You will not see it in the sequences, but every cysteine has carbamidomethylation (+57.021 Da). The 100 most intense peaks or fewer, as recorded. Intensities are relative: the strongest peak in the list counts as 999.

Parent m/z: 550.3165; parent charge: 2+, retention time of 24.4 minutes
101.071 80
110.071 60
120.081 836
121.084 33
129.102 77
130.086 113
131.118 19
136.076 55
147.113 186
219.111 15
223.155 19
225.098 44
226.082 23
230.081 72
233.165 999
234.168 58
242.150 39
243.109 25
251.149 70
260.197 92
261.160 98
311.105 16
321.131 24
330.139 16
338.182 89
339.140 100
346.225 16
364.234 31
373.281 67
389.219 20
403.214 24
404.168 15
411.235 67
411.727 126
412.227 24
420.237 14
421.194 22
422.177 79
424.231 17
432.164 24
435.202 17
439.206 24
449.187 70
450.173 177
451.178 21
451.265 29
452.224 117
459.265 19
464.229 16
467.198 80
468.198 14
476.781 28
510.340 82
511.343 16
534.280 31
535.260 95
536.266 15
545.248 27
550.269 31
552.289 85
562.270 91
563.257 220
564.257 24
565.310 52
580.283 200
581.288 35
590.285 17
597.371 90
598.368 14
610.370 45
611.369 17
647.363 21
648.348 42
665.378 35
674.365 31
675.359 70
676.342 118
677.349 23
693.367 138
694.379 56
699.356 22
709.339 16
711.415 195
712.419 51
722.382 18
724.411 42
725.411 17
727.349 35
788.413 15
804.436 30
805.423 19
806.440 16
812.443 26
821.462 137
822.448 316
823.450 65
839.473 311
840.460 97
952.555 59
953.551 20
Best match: FIQNSHLIK (0.99)
Calculated monoisotopic mass: 1098.6186 Da
Precursor mass error: -0.1 ppm
Cleavages seen: 8 of 8
Order not shown by the fragments: none
Ions assigned: 147.11: y1 +K | 260.20: y2 +I | 373.28: y3 +L | 510.34: y4 +H | 597.37: y5 +S | 711.42: y6 +N | 839.47: y7 +Q | 420.24: y7^2 | 952.56: y8 +I | 476.78: y8^2 | 261.16: b2 +FI | 389.22: b3 +Q | 727.35: b6 +NSH | 129.10: y1-18 | 130.09: y1-17 | 821.46: y7-18 | 822.45: y7-17 | 411.24: y7-18^2 | 411.73: y7-17^2 | 709.34: b6-18 | 233.17: a2 | 699.36: a6 | 223.16: internal HL-28 | 225.10: internal SH | 242.15: internal IQ | 243.11: internal QN | 251.15: internal HL | 321.13: internal NSH-18 | 330.14: internal QNS | 338.18: internal SHL | 339.14: internal NSH | 364.23: internal HLI | 451.27: internal SHLI | 452.22: internal NSHL | 467.20: internal QNSH | 101.07: imm Q | 110.07: imm H | 120.08: imm F | 121.08: imm F iso1 | 234.17: a2 iso1 | 412.23: y7-17^2 iso1 | 468.20: internal QNSH iso1 | 511.34: y4 iso1 | 712.42: y6 iso1 | 823.45: y7-17 iso1 | 953.55: y8 iso1

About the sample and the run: Sample conditions: run type: standard. Fragmentation type: HCD. These are synthetic peptides, not a digest.